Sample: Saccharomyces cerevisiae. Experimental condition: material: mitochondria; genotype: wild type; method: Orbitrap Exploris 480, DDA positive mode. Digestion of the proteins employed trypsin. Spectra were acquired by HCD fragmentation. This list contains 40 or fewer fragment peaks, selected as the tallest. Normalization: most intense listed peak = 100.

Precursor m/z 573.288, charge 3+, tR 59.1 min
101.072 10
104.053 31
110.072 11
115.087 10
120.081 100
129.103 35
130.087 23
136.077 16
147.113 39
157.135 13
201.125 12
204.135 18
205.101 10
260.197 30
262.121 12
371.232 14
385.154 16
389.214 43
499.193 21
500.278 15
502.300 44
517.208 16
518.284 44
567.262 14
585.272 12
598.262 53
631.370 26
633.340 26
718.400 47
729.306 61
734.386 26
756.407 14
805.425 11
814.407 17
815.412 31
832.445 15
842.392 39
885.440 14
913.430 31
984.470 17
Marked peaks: {"y1": 147.113, "y2": 204.135, "y4": 389.214, "y5": 502.300, "y6": 633.340, "y7": 734.386, "y8": 805.425, "b4": 598.262, "b5": 729.306, "b6": 842.392, "b7": 913.430, "b8": 984.470, "y1-H2O": 129.103, "y1-NH3": 130.087, "Imm-Q": 101.072, "Imm-M": 104.053, "Imm-Y": 136.077}
Matches: {"YRYDMLAATMLGQGK": "firm"}
Molecular formula: C75H120N20O22S2
Monoisotopic mass: 1716.8327 Da
Intensity explained: 50%
Bond coverage: 10 of 14
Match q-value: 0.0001
Taxon: Saccharomyces cerevisiae
Neutral mass: 1716.842 Da